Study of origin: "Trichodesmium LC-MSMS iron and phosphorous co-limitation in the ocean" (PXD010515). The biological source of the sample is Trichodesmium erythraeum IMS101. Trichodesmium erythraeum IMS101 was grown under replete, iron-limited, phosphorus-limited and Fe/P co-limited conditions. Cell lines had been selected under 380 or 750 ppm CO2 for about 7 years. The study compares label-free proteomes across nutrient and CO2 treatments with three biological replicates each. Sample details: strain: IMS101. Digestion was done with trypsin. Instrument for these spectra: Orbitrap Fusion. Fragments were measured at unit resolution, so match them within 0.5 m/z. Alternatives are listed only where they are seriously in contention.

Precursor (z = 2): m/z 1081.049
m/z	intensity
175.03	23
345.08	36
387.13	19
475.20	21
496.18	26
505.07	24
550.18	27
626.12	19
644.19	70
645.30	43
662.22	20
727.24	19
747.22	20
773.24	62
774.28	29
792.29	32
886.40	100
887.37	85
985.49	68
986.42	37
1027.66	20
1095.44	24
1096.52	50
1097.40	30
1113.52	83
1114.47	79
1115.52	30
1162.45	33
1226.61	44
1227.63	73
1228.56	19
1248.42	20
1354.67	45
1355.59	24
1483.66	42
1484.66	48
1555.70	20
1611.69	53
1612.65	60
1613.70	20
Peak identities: 175.03: y1 +R; 345.08: y3 +AV; 644.19: y6 +GLE; 773.24: y7 +E; 886.40: y8 +L; 985.49: y9 +V; 1113.52: y10 +Q; 1226.61: y11 +I; 1354.67: y12 +Q; 1483.66: y13 +E; 1611.69: y15 +GA; 387.13: b4; 550.18: b5 +Y; 626.12: y6-H2O; 1095.44: y10-H2O; 774.28: y7 iso1; 986.42: y9 iso1; 1355.59: y12 iso1; 1484.66: y13 iso1; 1612.65: y15 iso1
Sequence: ASNNYGAEQIQVLEGLEAVR
Conf.: firm, 99%
Mods: none; Explained intensity: 57%; Backbone bonds with an ion: 12 of 19; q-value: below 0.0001; Protein match: DNA topoisomerase (ATP-hydrolyzing) (Tery_3961, Q10XN8); Organism: Trichodesmium erythraeum; Measured neutral mass: 2160.083 Da